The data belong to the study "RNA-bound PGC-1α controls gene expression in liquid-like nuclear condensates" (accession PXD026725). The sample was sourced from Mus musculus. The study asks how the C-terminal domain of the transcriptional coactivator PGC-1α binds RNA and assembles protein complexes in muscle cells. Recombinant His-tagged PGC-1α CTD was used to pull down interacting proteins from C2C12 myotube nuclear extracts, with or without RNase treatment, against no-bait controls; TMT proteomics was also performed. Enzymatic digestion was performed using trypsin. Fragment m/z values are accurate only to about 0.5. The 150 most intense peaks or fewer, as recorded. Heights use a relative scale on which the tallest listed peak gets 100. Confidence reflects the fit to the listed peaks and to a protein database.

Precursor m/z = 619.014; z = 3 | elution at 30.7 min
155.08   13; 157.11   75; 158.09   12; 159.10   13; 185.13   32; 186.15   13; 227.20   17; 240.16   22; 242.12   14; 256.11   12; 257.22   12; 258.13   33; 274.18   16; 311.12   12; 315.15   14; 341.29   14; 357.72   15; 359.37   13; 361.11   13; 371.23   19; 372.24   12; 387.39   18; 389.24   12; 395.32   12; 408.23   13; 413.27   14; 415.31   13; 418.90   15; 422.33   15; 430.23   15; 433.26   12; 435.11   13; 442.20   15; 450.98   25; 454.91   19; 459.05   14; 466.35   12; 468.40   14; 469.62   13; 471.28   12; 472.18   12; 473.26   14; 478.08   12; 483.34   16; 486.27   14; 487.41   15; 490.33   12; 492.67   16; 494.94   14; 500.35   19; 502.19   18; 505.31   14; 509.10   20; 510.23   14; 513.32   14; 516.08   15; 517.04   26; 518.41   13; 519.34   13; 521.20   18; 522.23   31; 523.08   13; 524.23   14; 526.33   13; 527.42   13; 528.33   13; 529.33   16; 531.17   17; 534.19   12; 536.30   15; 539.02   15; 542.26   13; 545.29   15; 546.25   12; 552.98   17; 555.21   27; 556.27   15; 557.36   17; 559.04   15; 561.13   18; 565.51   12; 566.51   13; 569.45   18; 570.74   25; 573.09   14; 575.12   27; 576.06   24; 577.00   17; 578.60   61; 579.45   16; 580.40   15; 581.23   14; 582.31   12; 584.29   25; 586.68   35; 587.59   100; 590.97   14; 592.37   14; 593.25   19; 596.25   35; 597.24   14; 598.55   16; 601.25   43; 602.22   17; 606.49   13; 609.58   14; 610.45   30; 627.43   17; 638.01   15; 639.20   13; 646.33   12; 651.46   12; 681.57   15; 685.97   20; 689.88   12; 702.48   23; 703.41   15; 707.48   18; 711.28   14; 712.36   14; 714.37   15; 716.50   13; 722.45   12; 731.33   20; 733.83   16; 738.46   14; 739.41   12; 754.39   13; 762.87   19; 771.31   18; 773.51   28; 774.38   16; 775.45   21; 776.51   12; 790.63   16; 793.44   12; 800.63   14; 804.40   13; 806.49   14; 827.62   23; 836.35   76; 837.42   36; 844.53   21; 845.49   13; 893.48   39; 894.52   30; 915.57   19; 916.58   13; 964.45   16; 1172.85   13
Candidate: AIEQLKEQAAAGKQLEK
Est. probability: 0.99
Modified residues: none | Chemical formula: C80H139N23O27 | Calculated mass: 1854.0211 Da | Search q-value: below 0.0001 | Neutral mass: 1854.020 Da
Explained peaks:
157.11	a2
185.13	b2
389.24	y3
442.20	b4
522.23	y10^2
555.21	b5
586.68	y11^2
702.48	y6
707.48	y13^2
773.51	y7
774.38	y7 isotope
790.63	b15^2
836.35	y15^2
844.53	y8
845.49	y8 isotope
915.57	y9
916.58	y9 isotope